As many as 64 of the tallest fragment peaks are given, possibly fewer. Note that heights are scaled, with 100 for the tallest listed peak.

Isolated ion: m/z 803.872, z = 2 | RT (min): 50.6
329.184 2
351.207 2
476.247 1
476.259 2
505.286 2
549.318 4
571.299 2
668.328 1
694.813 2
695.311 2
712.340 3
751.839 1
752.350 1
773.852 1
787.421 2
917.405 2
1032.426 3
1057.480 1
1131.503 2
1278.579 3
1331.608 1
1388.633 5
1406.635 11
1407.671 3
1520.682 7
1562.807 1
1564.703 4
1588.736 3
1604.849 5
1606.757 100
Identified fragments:
y3 +GFK: 351.207
y5 +PT: 549.318
y8 +D[Cation:Na]WC[Carbamidomethyl]: 1032.426
y9 +V: 1131.503
y10 +F: 1278.579
y11 +Q: 1406.635
b3 +TVQ: 329.184
b4 +F: 476.247
b6 +VD[Cation:Na]: 712.340
y11-H2O: 1388.633
y11-H2O²⁺: 694.813
b6-NH3: 695.311
p: 1606.757
Best candidate: TVQFVDWC[Carbamidomethyl]PTGFK, carrying a sodium ion in place of a proton (+21.982 Da) at an undetermined site
Reliability: very likely
Observed mass: 1605.729 Da

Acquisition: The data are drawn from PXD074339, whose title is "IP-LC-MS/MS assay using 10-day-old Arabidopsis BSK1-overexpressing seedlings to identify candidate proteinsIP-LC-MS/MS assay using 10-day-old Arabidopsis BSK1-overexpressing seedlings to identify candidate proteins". The sample is from Arabidopsis thaliana. Conditions of this sample: material: seedlings; time: 10 days; extract: anti-GFP immunoprecipitation. Peptides were produced with trypsin as the protease. Mass spectrometer timsTOF Pro, fragmentation CID.